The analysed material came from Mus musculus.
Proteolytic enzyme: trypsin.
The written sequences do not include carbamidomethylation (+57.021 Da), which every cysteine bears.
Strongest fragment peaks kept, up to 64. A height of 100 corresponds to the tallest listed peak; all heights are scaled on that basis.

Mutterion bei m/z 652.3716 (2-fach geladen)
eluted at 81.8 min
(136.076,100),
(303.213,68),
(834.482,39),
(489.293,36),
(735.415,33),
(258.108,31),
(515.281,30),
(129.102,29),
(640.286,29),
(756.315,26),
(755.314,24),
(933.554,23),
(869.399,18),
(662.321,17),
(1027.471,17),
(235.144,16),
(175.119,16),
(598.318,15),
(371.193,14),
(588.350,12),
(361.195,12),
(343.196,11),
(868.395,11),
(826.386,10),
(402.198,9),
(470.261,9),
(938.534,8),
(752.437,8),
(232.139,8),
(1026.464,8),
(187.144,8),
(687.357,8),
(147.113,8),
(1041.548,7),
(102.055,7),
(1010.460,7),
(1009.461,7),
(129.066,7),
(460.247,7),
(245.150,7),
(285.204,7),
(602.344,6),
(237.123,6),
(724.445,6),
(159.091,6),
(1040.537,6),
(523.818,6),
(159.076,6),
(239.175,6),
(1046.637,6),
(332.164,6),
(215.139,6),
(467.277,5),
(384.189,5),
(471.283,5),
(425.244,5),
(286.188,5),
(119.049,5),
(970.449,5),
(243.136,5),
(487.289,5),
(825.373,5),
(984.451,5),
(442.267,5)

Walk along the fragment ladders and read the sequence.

Precursor neutral mass is 1302.729 Da (m/z 652.3716, charge state 2+).

y series (read from the C-terminus; start 19.018, water plus a proton):
y1 175.119: +156.101 = R
y2 232.139: +57.020 = G
y4 460.247: +228.108 = a gap that fits D + L/I, or E + V, or M + P (order open)
y5 588.350: +128.103 = K
y6 735.415: +147.065 = F
y7 834.482: +99.067 = V
y8 933.554: +99.072 = V
y9 1046.637: +113.083 = L/I
Remaining mass between the last y ion and MH+: 257.10 = a gap that fits A + W, or C(+57.02) + P, or E + Q (order open)

The b series is read from the N-terminus and starts from a proton (1.007):
b 129.066: +128.059 = a gap that fits Q, or A + G (order open)
b 258.108: +129.042 = E
b 371.193: +113.085 = L/I
b 470.261: +99.068 = V

Reading, N- to C-terminus: {128.059}ELVVFK{228.108}GR (unresolved stretches are given as masses). Mass does not tell L from I, so L stands for either.

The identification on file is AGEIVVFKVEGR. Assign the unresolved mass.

128.059 Da is AG, whose residues add up to 128.059.
228.108 Da is VE, whose residues add up to 228.111.
Peptide mass: 1302.730 Da (calculated).

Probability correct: 99%
Marked peaks: {"175.119": "y1 +R", "232.139": "y2 +G", "460.247": "y4 +VE", "588.350": "y5 +K", "735.415": "y6 +F", "834.482": "y7 +V", "933.554": "y8 +V", "467.277": "y8 2+", "1046.637": "y9 +I", "523.818": "y9 2+", "129.066": "b2 +AG", "258.108": "b3 +E", "371.193": "b4 +I", "470.261": "b5 +V", "343.196": "a4", "442.267": "a5", "102.055": "imm(E)"}